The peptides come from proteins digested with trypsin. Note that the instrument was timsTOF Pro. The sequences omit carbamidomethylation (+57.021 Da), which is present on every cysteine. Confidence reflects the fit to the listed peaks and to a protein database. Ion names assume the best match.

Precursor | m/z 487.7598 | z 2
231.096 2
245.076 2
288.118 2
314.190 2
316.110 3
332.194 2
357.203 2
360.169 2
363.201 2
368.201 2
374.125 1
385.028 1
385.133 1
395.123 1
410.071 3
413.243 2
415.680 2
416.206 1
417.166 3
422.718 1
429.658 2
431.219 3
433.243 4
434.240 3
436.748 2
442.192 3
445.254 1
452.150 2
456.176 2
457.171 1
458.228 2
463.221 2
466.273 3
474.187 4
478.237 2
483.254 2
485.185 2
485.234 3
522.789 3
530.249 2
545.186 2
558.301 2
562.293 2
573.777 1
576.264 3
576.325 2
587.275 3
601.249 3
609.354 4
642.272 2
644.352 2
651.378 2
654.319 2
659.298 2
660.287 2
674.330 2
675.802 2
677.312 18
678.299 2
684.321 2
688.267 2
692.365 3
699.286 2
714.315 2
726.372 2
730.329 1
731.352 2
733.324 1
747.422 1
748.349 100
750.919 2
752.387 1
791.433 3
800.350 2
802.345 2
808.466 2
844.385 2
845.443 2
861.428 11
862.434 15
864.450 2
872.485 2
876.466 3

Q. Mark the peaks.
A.
332.194: y3 +GQK
433.243: y4 +T
562.293: y5 +E
677.312: y6 +D
748.349: y7 +A
861.428: y8 +L
431.219: y8^2+
413.243: b4
416.206: y4-NH3
659.298: y6-H2O
660.287: y6-NH3
730.329: y7-H2O
231.096: int(ET)
245.076: int(DE)
288.118: int(ETG)
417.166: int(ADET)

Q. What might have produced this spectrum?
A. ILADETGQK (99%)

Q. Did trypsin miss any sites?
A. Missed sites: 0.

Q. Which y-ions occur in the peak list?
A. y3, y4, y5, y6, y7 and y8.